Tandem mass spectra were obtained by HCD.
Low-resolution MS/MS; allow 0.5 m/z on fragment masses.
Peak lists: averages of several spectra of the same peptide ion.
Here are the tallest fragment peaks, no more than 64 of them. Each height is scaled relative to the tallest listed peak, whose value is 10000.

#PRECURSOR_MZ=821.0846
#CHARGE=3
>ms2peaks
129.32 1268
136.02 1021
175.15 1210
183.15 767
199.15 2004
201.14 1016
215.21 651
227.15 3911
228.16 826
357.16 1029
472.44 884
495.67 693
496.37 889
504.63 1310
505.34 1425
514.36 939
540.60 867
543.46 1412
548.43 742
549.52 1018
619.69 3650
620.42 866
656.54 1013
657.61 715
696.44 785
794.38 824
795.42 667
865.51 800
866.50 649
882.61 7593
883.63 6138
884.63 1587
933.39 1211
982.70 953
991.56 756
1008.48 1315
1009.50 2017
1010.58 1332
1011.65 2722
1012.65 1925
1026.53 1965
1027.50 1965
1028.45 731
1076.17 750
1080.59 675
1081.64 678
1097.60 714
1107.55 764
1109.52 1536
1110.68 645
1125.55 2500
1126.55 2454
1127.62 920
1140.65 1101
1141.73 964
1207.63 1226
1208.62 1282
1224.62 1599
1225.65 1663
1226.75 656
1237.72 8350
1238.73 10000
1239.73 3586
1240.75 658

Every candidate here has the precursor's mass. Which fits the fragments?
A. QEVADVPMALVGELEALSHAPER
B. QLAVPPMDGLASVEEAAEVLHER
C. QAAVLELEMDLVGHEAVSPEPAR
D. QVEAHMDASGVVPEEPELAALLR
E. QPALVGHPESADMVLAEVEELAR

Option: D; peptide: QVEAHMDASGVVPEEPELAALLR.

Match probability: 99%
Matched peaks:
mz,ion
175.15,y1
201.14,y3 2+
357.16,b3
472.44,y4
543.46,y5
548.43,b5-NH3
619.69,y11 2+
656.54,y6
696.44,b6
794.38,b7-NH3
882.61,y8
1008.48,b10-H2O
1009.50,b10-NH3
1010.58,b10-NH3 isotope
1011.65,y9
1012.65,y9 isotope
1026.53,b10
1107.55,b11-H2O
1125.55,b11
1140.65,y10
1141.73,y10 isotope
1207.63,b12-NH3
1224.62,b12
1237.72,y11